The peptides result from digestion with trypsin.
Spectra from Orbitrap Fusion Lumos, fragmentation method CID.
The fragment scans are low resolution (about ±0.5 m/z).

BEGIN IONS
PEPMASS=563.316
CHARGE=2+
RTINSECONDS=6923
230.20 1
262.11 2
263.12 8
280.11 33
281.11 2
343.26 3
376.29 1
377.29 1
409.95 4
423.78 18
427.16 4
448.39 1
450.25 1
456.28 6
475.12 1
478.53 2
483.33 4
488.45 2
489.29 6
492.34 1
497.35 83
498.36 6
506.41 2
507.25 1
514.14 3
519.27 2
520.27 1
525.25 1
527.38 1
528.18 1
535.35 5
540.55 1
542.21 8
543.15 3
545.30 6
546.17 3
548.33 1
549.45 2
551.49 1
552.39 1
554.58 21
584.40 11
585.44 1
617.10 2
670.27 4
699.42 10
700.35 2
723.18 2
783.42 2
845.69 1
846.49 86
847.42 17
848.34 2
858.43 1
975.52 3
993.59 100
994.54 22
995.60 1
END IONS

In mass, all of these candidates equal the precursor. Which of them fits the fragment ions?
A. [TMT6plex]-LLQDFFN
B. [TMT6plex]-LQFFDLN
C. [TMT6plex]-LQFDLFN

[TMT6plex]-LLQDFFN, choice A. Matched b and y ions stand at 11 for A, 3 for B and 5 for C.

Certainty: 99%
Peak labels: 262.11 -> y2-H2O, 263.12 -> y2-NH3, 280.11 -> y2, 343.26 -> b1, 427.16 -> y3, 456.28 -> b2, 542.21 -> y4, 543.15 -> y4 13C, 554.58 -> parent-H2O++, 584.40 -> b3, 585.44 -> b3 13C, 670.27 -> y5, 699.42 -> b4, 700.35 -> b4 13C, 783.42 -> y6, 846.49 -> b5, 847.42 -> b5 13C, 975.52 -> b6-H2O, 993.59 -> b6, 994.54 -> b6 13C